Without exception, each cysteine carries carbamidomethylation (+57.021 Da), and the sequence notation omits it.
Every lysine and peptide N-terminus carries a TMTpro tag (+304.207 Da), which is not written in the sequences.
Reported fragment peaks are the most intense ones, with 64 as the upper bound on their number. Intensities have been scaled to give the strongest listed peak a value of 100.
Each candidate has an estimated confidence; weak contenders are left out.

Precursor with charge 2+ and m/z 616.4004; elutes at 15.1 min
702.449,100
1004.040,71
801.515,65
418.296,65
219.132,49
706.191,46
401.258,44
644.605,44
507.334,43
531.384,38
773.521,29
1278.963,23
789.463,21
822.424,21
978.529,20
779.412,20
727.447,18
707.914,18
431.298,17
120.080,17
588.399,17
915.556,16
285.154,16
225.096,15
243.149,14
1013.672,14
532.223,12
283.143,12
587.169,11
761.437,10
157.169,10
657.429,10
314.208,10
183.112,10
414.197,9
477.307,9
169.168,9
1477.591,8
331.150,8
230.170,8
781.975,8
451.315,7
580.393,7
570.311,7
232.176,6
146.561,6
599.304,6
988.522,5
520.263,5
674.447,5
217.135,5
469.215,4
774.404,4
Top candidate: LLGNVLVTV
Match probability: 0.99
Modified residues: only the fixed ones; Chemical formula: C51[13C]7H103N11[15N]2O15; Monoisotopic mass: 1230.7872 Da; Intensity explained: 38%; Cleavages seen: 6 of 8; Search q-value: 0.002; Observed mass: 1230.786 Da; Peptide ends: one end was not made by the enzyme; Order taken from the database: L6-V7, T8-V9
Peak annotations: 219.132: y2 | 285.154: int LGN | 314.208: int LVT | 418.296: b1 | 531.384: b2 | 588.399: b3 | 674.447: a4 | 702.449: b4 | 773.521: a5 | 801.515: b5 | 1013.672: b7

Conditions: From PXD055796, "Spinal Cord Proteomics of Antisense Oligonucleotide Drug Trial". Source organism: Homo sapiens. Conditions of this sample: run type: fraction series; material: spinal cord tissue; extract: high-pH reversed-phase peptide fraction; fraction: 28. The protein sample was treated with trypsin for digestion. For these measurements the instrument was Orbitrap Astral and fragmentation was done by HCD.